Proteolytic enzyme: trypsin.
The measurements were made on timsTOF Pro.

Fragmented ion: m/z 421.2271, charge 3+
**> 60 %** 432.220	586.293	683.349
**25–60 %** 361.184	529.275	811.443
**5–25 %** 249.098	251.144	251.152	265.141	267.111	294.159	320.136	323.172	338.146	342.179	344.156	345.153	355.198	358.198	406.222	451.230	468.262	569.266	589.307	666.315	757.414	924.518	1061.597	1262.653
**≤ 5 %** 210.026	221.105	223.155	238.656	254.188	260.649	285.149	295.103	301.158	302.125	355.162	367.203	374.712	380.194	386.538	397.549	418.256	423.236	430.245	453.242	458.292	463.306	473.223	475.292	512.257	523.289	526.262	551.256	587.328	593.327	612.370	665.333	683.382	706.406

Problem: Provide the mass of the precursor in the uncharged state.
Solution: Neutral mass = 3 × (m/z − 1.00728) = 1260.659 Da.

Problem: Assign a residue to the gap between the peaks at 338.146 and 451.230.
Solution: The peaks are 113.084 apart, matching leucine or isoleucine (L/I) with residue mass 113.084.

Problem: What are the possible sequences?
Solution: AEHLKPGPAGER
Certainty: near certain

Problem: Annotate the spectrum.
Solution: 223.155 is HL-CO internal, 249.098 is EH-H2O internal, 251.152 is HL internal, 265.141 is y5 2+, 267.111 is EH internal, 320.136 is b3-H2O, 323.172 is PGPA internal, 338.146 is b3, 342.179 is y7 2+, 344.156 is y3-NH3, 355.162 is PAGE internal, 358.198 is b7-H2O 2+, 361.184 is y3, 367.203 is b7 2+, 380.194 is EHL internal, 397.549 is y11 3+, 406.222 is y8 2+, 423.236 is a4, 432.220 is y4, 451.230 is b4, 529.275 is y5, 569.266 is y6-NH3, 586.293 is y6, 665.333 is y7-H2O, 666.315 is y7-NH3, 683.349 is y7, 811.443 is y8, 924.518 is y9, 1061.597 is y10